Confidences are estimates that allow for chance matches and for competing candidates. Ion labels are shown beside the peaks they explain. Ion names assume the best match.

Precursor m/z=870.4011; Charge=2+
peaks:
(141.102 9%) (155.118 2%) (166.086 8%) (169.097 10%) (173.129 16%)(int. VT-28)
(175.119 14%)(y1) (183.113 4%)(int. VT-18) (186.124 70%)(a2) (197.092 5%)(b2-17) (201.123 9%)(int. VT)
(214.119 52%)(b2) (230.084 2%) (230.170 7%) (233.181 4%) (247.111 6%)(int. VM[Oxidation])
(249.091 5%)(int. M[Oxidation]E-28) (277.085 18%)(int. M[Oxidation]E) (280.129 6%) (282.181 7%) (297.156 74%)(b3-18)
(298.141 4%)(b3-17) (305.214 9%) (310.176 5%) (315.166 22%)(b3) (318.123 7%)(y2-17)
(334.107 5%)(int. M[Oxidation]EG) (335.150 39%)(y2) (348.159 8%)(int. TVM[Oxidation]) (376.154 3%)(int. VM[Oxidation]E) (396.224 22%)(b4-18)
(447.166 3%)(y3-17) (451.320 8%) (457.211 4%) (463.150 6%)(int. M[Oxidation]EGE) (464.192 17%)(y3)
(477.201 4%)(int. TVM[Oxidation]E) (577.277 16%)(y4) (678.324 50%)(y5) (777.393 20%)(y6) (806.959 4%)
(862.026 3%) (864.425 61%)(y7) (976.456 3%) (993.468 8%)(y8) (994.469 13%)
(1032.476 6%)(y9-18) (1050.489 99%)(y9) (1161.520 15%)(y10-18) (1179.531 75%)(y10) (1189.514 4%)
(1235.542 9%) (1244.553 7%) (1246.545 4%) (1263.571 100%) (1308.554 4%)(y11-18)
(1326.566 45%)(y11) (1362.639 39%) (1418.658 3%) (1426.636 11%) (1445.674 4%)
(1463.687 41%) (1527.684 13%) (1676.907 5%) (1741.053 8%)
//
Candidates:
1. NVTVM[Oxidation]EGESVTLEC[Carbamidomethyl]R (99%)
PTMs: oxidation on M5 and carbamidomethylation on C14 | Molecular formula: C69H118N20O28S2 | Error: +0.6 ppm | Share of listed intensity explained: 70% | Bond coverage: 13 of 14 | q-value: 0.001 | Source protein: Titin (TTN, A0A9F5I8Y1) | Organism: Python bivittatus | Neutral mass: 1738.788 Da | Order not fixed by the main ion series: N1-V2

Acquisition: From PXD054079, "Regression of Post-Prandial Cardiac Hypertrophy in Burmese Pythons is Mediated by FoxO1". The sample comes from Python bivittatus. Recorded for this sample: material: heart ventricle tissue; mixed: pooled feeding timepoints (TMT multiplex). The digest was prepared with trypsin. MS instrument: Q Exactive HF-X. Multiply charged fragments may be listed at their singly charged m/z, since the data were charge-deconvoluted.